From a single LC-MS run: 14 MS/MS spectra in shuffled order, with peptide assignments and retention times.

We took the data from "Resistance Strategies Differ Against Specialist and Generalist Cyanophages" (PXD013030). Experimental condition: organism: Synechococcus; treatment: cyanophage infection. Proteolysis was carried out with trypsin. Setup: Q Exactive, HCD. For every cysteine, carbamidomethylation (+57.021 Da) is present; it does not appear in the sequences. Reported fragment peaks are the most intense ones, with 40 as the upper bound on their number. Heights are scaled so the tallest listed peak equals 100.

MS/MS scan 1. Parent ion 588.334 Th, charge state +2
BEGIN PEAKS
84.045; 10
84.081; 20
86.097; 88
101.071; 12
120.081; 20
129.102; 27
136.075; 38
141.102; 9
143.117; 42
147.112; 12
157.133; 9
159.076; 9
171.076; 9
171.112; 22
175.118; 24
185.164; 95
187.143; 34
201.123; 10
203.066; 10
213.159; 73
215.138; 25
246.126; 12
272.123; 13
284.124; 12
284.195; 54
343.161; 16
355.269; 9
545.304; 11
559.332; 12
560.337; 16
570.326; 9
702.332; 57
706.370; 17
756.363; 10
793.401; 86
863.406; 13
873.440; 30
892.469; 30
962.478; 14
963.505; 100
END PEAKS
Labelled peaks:
175.118: y1+ +R
706.370: y6+
793.401: y7+ +S
892.469: y8+ +V
963.505: y9+ +A
213.159: b2+ +LV
284.195: b3+ +A
185.164: a2+
143.117: int VA-CO
171.112: int VA
201.123: int TV
84.045: immonium E-H2O
86.097: immonium L/I
Leading candidate: LVAVSTTETVR (confidence 99%)
Elution time: 99.0 minutes

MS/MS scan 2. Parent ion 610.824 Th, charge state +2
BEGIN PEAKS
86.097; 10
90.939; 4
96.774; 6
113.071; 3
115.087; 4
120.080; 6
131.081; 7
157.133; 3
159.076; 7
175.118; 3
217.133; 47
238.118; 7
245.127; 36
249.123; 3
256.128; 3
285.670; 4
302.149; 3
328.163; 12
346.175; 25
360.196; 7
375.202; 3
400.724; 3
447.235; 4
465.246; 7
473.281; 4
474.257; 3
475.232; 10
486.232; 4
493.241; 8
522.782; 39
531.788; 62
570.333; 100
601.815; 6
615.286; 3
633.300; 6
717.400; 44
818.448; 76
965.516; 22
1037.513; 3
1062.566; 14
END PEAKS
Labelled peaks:
175.118: y1+ +R
360.196: y4+ +GAG
473.281: y5+ +L
570.333: y6+ +P
285.670: y6++
717.400: y7+ +F
818.448: y8+ +T
965.516: y9+ +F
1062.566: y10+ +P
531.788: y10++
159.076: b2+ +GT
256.128: b3+ +P
400.724: y8-H2O++
474.257: y9-H2O++
522.782: y10-H2O++
238.118: b3-H2O+
486.232: b5-H2O+
633.300: b6-H2O+
131.081: a2+
601.815: p-H2O++
217.133: int PF-CO
245.127: int PF
249.123: int FT
328.163: int TPF-H2O
346.175: int TPF
493.241: int PFTF
86.097: immonium L/I
120.080: immonium F
Leading candidate: GTPFTFPLGAGR (confidence 99%)
Elution time: 178.5 minutes

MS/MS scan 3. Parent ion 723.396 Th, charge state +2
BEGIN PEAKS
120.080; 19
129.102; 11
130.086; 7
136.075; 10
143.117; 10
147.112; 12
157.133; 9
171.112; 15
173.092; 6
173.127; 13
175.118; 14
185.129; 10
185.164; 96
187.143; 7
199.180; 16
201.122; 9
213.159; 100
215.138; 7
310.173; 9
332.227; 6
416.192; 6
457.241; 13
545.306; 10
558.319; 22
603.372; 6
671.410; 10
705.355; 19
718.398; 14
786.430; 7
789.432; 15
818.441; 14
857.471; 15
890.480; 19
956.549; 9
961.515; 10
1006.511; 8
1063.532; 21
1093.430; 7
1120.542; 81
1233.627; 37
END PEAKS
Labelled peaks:
147.112: y1+ +K
310.173: y2+ +Y
457.241: y3+ +F
705.355: y5+ +FT
818.441: y6+ +I
1006.511: y8+ +GM
1063.532: y9+ +G
1120.542: y10+ +G
1233.627: y11+ +I
213.159: b2+ +VL
129.102: y1-H2O+
130.086: y1-NH3+
185.164: a2+
143.117: int IG-CO
171.112: int IG
120.080: immonium F
136.075: immonium Y
Leading candidate: VLIGGGMIFTFYK (confidence 99%)
Elution time: 227.0 minutes

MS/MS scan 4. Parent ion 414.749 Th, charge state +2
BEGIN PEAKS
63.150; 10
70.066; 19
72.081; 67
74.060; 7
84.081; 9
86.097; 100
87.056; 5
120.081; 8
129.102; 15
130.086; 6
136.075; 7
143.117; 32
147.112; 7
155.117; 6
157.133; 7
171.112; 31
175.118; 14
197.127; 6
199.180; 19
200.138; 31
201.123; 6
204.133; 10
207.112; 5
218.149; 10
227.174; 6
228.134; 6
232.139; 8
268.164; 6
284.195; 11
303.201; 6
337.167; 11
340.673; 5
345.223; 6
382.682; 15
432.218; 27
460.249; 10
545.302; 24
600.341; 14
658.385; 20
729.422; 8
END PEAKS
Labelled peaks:
175.118: y1+ +R
232.139: y2+ +G
432.218: y4+ +AE
545.302: y5+ +L
658.385: y6+ +L
729.422: y7+ +A
171.112: b2+ +VA
284.195: b3+ +L
143.117: a2+
199.180: int LL-CO
227.174: int LL
72.081: immonium V
86.097: immonium L/I
Leading candidate: VALLAEGR (confidence 98%)
Elution time: 101.3 minutes

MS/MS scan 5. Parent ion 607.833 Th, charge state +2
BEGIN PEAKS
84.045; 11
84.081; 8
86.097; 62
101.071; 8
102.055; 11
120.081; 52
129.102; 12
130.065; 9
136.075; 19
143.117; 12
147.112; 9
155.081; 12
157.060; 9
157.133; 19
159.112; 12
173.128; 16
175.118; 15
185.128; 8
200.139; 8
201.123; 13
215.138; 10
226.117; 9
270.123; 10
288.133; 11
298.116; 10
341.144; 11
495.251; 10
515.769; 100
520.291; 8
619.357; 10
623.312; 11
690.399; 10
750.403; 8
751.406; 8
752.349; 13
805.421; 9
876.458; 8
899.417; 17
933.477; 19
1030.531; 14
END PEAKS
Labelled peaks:
175.118: y1+ +R
520.291: y4+ +MTL
619.357: y5+ +V
690.399: y6+ +A
805.421: y7+ +D
876.458: y8+ +A
933.477: y9+ +G
1030.531: y10+ +P
515.769: y10++
185.128: b2+ +AL
157.133: a2+
155.081: int PG
215.138: int TL
226.117: int PGA
341.144: int PGAD
86.097: immonium L/I
Leading candidate: ALPGADAVMTLR (confidence 99%)
Elution time: 160.6 minutes

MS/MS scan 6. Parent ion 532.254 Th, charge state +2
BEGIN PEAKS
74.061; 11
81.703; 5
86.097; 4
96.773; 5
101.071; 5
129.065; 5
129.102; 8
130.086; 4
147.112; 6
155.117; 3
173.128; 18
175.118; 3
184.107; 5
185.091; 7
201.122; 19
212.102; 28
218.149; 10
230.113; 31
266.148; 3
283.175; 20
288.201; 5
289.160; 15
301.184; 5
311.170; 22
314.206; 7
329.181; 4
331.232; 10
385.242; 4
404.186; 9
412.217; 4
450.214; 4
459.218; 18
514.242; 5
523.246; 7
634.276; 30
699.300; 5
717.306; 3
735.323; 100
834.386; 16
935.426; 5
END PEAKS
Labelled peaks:
175.118: y1+ +R
289.160: y3+ +GG
404.186: y4+ +D
634.276: y6+ +TE
735.323: y7+ +T
834.386: y8+ +V
129.065: b2+ +GA
230.113: b3+ +T
329.181: b4+ +V
717.306: y7-H2O+
459.218: y9-H2O++
212.102: b3-H2O+
311.170: b4-H2O+
412.217: b5-H2O+
101.071: a2+
301.184: a4+
523.246: p-H2O++
173.128: int TV-CO
201.122: int TV
74.061: immonium T
Leading candidate: GATVTTEDGGR (confidence 99%)
Elution time: 52.5 minutes

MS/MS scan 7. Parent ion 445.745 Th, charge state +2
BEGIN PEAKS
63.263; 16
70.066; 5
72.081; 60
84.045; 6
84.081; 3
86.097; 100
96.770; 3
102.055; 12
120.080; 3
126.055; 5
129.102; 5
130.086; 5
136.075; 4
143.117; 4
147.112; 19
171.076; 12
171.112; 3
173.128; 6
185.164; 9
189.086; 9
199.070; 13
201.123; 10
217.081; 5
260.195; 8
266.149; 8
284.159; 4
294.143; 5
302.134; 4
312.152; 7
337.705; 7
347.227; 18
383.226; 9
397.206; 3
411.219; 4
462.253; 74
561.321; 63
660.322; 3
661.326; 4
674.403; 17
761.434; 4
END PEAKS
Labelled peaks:
147.112: y1+ +K
260.195: y2+ +I
347.227: y3+ +S
462.253: y4+ +D
561.321: y5+ +V
674.403: y6+ +L
337.705: y6++
761.434: y7+ +S
217.081: b2+ +ES
129.102: y1-H2O+
130.086: y1-NH3+
199.070: b2-H2O+
312.152: b3-H2O+
411.219: b4-H2O+
102.055: a1+
189.086: a2+
173.128: int SL-CO
201.123: int SL
302.134: int VDS
72.081: immonium V
84.045: immonium E-H2O
84.081: immonium K-NH3
86.097: immonium L/I
Leading candidate: ESLVDSIK (confidence 99%)
Elution time: 117.3 minutes

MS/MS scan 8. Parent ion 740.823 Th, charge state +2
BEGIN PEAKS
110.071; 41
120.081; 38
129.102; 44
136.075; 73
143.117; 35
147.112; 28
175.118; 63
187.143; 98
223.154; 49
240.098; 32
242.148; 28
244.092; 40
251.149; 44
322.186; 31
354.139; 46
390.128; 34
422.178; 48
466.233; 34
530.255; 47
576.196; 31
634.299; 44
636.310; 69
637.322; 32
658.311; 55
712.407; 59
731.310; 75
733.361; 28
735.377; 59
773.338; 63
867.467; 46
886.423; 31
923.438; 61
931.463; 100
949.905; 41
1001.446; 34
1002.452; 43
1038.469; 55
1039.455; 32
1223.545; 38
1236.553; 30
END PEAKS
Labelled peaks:
175.118: y1+ +R
422.178: y3+ +SC
636.310: y5+ +TI
735.377: y6+ +V
923.438: y8+ +GM
1038.469: y9+ +D
1223.545: y11+ +NA
240.098: b2-H2O+
354.139: b3-H2O+
Leading candidate: EQNADGMVTISCR (confidence 90%)
Looks chimeric with: QDYADIDGAPEER [z=2] - b2+ 244.092, y4+ 530.255, y6+ 658.311, y7+ 773.338, y8+ 886.423, y9+ 1001.446
Elution time: 108.6 minutes

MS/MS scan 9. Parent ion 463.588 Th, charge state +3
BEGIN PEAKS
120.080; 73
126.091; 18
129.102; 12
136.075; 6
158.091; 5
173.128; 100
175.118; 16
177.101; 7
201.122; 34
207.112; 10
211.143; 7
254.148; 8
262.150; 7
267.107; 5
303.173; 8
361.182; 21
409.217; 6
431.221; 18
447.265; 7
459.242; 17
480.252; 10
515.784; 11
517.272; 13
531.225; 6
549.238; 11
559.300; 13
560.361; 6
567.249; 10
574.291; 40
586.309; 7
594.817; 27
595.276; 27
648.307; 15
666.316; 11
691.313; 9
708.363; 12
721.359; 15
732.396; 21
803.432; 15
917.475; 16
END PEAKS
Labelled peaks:
175.118: y1+ +R
447.265: y4+ +SGK
732.396: y7+ +GDL
803.432: y8+ +A
917.475: y9+ +N
459.242: y9++
515.784: y10++ +L
559.300: y11++ +S
594.817: y12++ +A
201.122: b2+ +SL
158.091: y1-NH3+
254.148: b3-H2O+
173.128: a2+
Leading candidate: SLASLNAGDLSGKR (confidence 99%)
Looks chimeric with: EHGGVSVFGGVGER [z=3] - b2+ 267.107, y3+ 361.182, y5+ 517.272, b6+ 567.249, y6+ 574.291, b7+ 666.316, y7+ 721.359
Elution time: 117.1 minutes

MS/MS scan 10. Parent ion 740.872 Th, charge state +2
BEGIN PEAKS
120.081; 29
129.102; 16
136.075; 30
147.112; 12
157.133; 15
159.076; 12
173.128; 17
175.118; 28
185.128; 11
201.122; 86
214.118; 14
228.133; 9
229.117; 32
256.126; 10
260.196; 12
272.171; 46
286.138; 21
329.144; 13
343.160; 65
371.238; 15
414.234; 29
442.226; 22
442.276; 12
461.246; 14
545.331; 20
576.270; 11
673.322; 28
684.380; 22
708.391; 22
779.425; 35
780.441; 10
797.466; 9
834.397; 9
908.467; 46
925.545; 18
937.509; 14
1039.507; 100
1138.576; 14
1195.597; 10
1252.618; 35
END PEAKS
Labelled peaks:
147.112: y1+ +K
260.196: y2+ +L
545.331: y5+ +GEV
708.391: y6+ +Y
779.425: y7+ +A
908.467: y8+ +E
1039.507: y9+ +M
1138.576: y10+ +V
1195.597: y11+ +G
1252.618: y12+ +G
229.117: b2+ +DL
286.138: b3+ +G
343.160: b4+ +G
442.226: b5+ +V
129.102: y1-H2O+
201.122: a2+
414.234: a5+
214.118: int GGV
228.133: int LGG
136.075: immonium Y
Leading candidate: DLGGVMEAYGEVLK (confidence 99%)
Elution time: 210.0 minutes

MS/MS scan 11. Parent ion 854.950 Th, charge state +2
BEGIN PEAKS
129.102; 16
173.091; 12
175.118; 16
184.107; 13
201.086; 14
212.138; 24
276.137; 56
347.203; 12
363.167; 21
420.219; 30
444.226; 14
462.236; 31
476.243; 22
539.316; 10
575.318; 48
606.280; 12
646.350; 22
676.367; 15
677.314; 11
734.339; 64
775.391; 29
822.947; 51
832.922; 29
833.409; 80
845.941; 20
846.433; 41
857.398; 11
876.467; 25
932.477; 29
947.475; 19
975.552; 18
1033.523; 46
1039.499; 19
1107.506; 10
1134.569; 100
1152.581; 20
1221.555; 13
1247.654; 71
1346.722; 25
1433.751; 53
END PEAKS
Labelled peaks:
175.118: y1+ +R
420.219: y4+ +SAS
606.280: y6+ +AD
677.314: y7+ +A
734.339: y8+ +G
833.409: y9+ +V
932.477: y10+ +V
1033.523: y11+ +T
1134.569: y12+ +T
1247.654: y13+ +I
1346.722: y14+ +V
1433.751: y15+ +S
276.137: b2+ +M(+15.99)K
363.167: b3+ +S
462.236: b4+ +V
575.318: b5+ +I
676.367: b6+ +T
975.552: b9+ +TVV
212.138: b2-CH4SO+
444.226: b4-H2O+
822.947: p-CH4SO++
845.941: p-H2O++
846.433: p-NH3++
Leading candidate: M(+15.99)KSVITTVVGAADSASR (confidence 99%)
Elution time: 147.1 minutes

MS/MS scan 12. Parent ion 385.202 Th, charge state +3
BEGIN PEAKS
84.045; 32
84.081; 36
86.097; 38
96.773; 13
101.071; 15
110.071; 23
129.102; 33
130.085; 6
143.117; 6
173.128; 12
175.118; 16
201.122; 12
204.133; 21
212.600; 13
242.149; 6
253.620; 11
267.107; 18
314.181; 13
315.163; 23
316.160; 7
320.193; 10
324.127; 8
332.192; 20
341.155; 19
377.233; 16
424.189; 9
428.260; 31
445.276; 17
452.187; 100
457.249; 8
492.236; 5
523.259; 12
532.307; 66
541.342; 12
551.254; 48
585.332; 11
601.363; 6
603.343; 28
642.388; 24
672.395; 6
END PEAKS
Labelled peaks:
204.133: y2+ +GK
332.192: y3+ +Q
445.276: y4+ +L
532.307: y5+ +S
603.343: y6+ +A
267.107: b2+ +HE
324.127: b3+ +G
452.187: b4+ +Q
551.254: b5+ +V
129.102: y1-H2O+
130.085: y1-NH3+
314.181: y3-H2O+
315.163: y3-NH3+
585.332: y6-H2O+
424.189: a4+
523.259: a5+
173.128: int SL-CO
201.122: int SL
242.149: int LQ
84.045: immonium E-H2O
84.081: immonium K-NH3
86.097: immonium L/I
101.071: immonium Q
110.071: immonium H
Leading candidate: HEGQVASLQGK (confidence 99%)
Elution time: 57.6 minutes

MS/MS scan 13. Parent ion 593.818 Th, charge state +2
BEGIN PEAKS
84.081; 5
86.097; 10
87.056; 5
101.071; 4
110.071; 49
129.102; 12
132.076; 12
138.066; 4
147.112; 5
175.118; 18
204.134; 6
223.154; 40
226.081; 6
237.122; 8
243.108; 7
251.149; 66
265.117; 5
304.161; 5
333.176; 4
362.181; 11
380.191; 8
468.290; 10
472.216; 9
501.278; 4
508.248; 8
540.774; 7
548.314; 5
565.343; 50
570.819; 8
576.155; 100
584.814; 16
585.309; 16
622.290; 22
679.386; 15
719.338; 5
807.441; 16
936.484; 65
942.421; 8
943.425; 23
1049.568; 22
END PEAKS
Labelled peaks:
175.118: y1+ +R
468.290: y4+ +PPV
565.343: y5+ +P
679.386: y6+ +N
807.441: y7+ +Q
936.484: y8+ +E
1049.568: y9+ +L
251.149: b2+ +HL
380.191: b3+ +E
508.248: b4+ +Q
622.290: b5+ +N
719.338: b6+ +P
548.314: y5-NH3+
362.181: b3-H2O+
223.154: a2+
584.814: p-H2O++
585.309: p-NH3++
243.108: int QN
86.097: immonium L/I
87.056: immonium N
101.071: immonium Q
110.071: immonium H
Leading candidate: HLEQNPPPVR (confidence 99%)
Elution time: 61.5 minutes

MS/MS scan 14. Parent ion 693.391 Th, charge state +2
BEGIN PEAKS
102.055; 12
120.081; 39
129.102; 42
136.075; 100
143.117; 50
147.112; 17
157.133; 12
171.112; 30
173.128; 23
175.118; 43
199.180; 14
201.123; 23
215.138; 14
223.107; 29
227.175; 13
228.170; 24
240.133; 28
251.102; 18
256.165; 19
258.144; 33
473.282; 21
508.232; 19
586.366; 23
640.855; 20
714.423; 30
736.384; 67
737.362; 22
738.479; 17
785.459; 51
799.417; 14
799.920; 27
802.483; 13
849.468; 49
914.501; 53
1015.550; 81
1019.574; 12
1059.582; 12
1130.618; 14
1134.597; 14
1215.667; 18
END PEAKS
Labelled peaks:
175.118: y1+ +R
473.282: y4+ +NAI
586.366: y5+ +L
714.423: y6+ +Q
785.459: y7+ +A
914.501: y8+ +E
1015.550: y9+ +T
1215.667: y11+ +SL
171.112: b2+ +GI
258.144: b3+ +S
240.133: b3-H2O+
143.117: a2+
102.055: immonium E
Leading candidate: GISLTEAQLNAIR (confidence 99%)
Elution time: 161.7 minutes